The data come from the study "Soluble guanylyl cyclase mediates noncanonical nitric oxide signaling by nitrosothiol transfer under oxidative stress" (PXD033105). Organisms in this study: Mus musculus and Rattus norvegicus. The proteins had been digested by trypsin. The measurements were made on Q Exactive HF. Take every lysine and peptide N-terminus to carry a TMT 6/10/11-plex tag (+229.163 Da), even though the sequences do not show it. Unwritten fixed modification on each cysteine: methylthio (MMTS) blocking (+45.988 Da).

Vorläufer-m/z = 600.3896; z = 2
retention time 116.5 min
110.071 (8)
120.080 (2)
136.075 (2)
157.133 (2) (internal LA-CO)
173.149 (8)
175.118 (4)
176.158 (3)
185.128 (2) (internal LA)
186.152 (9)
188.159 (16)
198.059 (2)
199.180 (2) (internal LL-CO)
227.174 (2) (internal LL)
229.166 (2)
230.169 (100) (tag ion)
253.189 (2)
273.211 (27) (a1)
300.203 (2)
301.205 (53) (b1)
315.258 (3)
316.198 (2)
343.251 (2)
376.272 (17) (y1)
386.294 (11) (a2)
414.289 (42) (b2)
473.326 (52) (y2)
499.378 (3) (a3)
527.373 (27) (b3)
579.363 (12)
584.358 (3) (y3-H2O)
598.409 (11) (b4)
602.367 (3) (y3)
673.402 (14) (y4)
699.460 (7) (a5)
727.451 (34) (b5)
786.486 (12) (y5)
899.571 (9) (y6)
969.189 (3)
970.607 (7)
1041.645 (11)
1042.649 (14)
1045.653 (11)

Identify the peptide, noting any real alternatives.
ALLAEPK, high, 99%